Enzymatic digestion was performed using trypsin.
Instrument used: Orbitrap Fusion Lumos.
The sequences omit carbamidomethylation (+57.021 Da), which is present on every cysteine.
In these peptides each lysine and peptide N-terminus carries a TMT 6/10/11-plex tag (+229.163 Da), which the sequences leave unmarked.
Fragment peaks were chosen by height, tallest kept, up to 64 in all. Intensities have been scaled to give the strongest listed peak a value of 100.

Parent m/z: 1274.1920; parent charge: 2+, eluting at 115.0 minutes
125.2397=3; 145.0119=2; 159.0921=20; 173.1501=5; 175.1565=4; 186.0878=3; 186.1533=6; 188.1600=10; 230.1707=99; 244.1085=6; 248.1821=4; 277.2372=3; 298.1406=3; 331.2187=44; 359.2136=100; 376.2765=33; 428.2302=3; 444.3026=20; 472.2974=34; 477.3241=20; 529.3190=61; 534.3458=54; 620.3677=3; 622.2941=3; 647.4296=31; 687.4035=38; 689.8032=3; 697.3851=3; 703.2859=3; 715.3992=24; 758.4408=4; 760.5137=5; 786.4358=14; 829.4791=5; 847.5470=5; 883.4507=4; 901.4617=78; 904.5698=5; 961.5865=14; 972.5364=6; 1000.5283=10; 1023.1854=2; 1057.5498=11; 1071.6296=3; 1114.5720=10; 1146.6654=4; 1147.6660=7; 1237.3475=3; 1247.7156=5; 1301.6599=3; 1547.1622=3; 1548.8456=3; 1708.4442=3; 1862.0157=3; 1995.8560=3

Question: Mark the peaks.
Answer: 376.28 is y1 +K, 477.32 is y2 +T, 534.35 is y3 +G, 647.43 is y4 +L, 760.51 is y5 +I, 847.55 is y6 +S, 904.57 is y7 +G, 961.59 is y8 +G, 1146.67 is y10 +GQ, 1247.72 is y11 +T, 359.21 is b1 +E, 472.30 is b2 +I, 529.32 is b3 +G, 715.40 is b4 +W, 786.44 is b5 +A, 901.46 is b6 +D, 1000.53 is b7 +V, 1057.55 is b8 +G, 1114.57 is b9 +G, 1071.63 is y9-H2O, 697.39 is b4-H2O, 883.45 is b6-H2O, 331.22 is a1, 444.30 is a2, 687.40 is a4, 758.44 is a5, 972.54 is a7, 186.09 is GQ internal, 244.11 is GW internal, 428.23 is IGWA internal, 159.09 is immonium W, 230.17 is whole tag

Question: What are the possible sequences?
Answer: EIGWADVGGWTGQGGSILGTK (prob. 0.99)